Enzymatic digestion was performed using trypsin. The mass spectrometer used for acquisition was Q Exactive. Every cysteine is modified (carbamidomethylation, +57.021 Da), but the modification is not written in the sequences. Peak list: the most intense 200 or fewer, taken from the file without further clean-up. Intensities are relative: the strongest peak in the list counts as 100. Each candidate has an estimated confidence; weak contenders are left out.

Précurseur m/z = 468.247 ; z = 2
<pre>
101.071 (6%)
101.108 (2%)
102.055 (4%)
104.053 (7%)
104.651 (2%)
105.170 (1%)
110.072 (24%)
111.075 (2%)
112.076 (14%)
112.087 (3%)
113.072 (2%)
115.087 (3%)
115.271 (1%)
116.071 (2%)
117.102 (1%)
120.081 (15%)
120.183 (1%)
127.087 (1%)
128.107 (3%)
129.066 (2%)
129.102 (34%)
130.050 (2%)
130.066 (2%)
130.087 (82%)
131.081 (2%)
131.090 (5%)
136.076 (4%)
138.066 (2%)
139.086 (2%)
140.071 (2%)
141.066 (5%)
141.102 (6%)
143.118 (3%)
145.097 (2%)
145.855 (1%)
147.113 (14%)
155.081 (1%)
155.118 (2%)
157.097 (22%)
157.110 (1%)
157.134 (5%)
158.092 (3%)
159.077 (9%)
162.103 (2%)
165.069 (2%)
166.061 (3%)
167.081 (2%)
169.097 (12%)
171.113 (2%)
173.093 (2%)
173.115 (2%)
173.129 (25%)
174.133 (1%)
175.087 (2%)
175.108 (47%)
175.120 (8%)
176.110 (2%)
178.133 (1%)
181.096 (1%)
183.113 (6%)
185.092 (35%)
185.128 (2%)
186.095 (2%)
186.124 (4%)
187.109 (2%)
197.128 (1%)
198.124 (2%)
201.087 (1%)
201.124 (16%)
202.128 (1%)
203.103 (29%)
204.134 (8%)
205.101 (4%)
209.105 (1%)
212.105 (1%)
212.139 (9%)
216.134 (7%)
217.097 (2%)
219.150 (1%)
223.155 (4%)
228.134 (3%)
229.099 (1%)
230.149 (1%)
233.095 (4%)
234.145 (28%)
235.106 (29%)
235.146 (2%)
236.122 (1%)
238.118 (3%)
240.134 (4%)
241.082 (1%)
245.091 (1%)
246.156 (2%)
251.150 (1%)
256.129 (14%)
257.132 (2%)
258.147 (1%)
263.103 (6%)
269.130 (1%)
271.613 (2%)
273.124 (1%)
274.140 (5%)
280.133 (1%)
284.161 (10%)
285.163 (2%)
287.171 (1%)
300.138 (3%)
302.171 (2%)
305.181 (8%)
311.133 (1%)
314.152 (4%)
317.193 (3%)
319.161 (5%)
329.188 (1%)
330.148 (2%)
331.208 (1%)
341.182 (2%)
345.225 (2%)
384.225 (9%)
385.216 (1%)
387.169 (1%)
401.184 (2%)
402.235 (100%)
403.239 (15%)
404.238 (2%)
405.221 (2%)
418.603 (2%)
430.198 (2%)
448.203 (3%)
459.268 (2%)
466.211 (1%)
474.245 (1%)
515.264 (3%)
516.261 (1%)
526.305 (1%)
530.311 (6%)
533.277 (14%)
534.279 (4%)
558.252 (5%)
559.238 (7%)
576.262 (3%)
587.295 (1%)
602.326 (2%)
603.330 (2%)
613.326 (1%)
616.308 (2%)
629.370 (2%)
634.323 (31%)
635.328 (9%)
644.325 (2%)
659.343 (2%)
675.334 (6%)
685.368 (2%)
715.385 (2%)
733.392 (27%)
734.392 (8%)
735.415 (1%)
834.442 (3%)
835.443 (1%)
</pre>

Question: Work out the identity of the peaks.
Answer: 147.11: y1 +K, 234.15: y2 +S, 305.18: y3 +A, 402.24: y4 +P, 533.28: y5 +M, 634.32: y6 +T, 733.39: y7 +V, 834.44: y8 +T, 203.10: b2 +TT, 302.17: b3 +V, 129.10: y1-18, 130.09: y1-17, 216.13: y2-18, 287.17: y3-18, 384.23: y4-18, 515.26: y5-18, 616.31: y6-18, 715.39: y7-18, 185.09: b2-18, 284.16: b3-18, 175.11: a2, 131.08: AS-28 internal, 141.07: AS-18 internal, 141.10: PA-28 internal, 159.08: AS internal, 169.10: PA internal, 173.13: TV-28 internal, 183.11: TV-18 internal, 201.12: TV internal, 205.10: TM-28 internal, 229.10: MP internal, 233.10: TM internal, 238.12: PAS-18 internal, 256.13: PAS internal, 300.14: MPA internal, 330.15: TMP internal, 387.17: MPAS internal, 401.18: TMPA internal, 101.11: imm. K, 104.05: imm. M, 131.09: y1-17 iso1, 174.13: TV-28 internal iso1, 176.11: a2 iso1, 186.10: b2-18 iso1, 202.13: TV internal iso1, 235.15: y2 iso1, 257.13: PAS internal iso1, 285.16: b3-18 iso1, 403.24: y4 iso1, 404.24: y4 iso2, 534.28: y5 iso1, 635.33: y6 iso1, 734.39: y7 iso1, 835.44: y8 iso1

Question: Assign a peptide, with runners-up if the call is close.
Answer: TTVTMPASK (prob. 0.99)

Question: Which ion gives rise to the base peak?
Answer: The peak at m/z 402.235 belongs to y4, i.e. the last 4 residues (PASK), charge 1+.

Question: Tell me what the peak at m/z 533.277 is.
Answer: m/z 533.277 is labelled y5, which refers to the last 5 residues (MPASK), charge 1+.